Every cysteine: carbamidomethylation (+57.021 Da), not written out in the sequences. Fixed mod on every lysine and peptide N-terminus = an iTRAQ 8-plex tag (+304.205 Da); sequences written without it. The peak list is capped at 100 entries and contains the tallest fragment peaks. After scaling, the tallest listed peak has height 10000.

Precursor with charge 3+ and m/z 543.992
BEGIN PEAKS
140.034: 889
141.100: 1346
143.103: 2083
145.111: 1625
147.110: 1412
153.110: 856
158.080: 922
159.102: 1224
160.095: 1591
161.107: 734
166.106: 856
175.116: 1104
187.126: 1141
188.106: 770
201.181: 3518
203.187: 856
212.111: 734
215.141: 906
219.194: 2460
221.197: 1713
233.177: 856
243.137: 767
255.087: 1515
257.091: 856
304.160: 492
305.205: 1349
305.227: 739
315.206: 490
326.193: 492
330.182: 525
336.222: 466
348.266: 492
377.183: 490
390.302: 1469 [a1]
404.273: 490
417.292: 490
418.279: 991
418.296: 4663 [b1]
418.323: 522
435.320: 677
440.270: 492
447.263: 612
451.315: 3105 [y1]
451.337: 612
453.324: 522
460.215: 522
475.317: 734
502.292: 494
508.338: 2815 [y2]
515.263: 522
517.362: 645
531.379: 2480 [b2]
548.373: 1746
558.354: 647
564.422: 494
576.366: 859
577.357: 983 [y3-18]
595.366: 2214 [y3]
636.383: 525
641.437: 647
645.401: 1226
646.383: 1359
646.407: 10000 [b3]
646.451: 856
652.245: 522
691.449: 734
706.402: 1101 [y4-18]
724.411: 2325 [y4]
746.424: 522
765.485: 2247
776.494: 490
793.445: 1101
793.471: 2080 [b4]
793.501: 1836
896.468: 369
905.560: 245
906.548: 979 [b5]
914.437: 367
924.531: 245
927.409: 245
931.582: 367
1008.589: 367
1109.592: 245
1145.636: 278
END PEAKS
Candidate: LIDFLESGK 0.99
Monoisotopic mass: 1628.9599 Da
Intensity explained: 35%
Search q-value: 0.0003
Stretches of unproven order: none

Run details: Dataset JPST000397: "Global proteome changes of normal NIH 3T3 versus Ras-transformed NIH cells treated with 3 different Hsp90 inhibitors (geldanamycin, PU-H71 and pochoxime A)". Species of origin: Mus musculus. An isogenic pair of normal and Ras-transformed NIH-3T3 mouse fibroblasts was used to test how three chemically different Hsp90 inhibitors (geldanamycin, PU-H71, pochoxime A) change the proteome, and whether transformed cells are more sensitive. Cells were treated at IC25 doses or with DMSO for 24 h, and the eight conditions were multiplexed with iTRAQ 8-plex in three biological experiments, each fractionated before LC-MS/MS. Experimental condition: material: cultured fibroblast cells; time: 24 h treatment; medium: DMEM with 10% fetal bovine serum; mixed in run: normal NIH-3T3 and Ras-transformed NIH-3T3 cells treated with vehicle (DMSO), geldanamycin, PU-H71 or pochoxime A. The enzyme used for digestion was trypsin. The measurements were made on TripleTOF 5600.